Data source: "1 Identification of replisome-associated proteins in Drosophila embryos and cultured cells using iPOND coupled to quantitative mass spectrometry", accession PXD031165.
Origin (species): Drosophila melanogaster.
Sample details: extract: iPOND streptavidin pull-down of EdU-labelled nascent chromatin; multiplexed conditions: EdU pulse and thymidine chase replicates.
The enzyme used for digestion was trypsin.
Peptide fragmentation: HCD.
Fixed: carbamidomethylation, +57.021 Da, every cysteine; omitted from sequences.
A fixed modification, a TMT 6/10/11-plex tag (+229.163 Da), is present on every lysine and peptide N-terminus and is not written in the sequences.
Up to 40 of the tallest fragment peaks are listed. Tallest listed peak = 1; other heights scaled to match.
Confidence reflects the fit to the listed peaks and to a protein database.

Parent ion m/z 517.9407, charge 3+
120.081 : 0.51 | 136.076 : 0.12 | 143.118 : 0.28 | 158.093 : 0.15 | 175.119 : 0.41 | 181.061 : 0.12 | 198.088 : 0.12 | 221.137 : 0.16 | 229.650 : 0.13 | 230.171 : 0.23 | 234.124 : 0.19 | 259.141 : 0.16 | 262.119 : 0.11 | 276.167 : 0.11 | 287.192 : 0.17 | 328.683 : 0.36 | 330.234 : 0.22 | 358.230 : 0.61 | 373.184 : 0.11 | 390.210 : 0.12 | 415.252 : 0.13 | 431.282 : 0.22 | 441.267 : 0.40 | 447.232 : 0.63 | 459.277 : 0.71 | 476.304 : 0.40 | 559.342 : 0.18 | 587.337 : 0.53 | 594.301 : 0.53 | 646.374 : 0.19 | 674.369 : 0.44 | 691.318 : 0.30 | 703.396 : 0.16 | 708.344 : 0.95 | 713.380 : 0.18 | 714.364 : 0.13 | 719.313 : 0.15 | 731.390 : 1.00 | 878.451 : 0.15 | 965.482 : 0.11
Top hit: GATQSGINFGNTR
Match confidence: high
Modified residues: only the fixed ones; Precursor mass error: -0.1 ppm; From protein: Transgelin (Chd64, Q9VZI1); Protein positions: 174-186; Species: Drosophila melanogaster; Precursor neutral mass: 1550.800 Da
Fragment matches: imm. F (120.08) | y1-NH3 (158.09) | y1 (175.12) | intact tag (230.17) | internal-NF-CO (234.12) | y2-NH3 (259.14) | internal-NF (262.12) | y2 (276.17) | b1 (287.19) | a2 (330.23) | b2 (358.23) | y3-NH3 (373.18) | y3 (390.21) | a3 (431.28) | b3-H2O (441.27) | y4 (447.23) | b3 (459.28) | a4 (559.34) | b4 (587.34) | y5 (594.30) | a5 (646.37) | b5 (674.37) | y6-NH3 (691.32) | a6 (703.40) | y6 (708.34) | b6-H2O (713.38) | b6-NH3 (714.36) | b6 (731.39) | y8 (878.45) | y9 (965.48)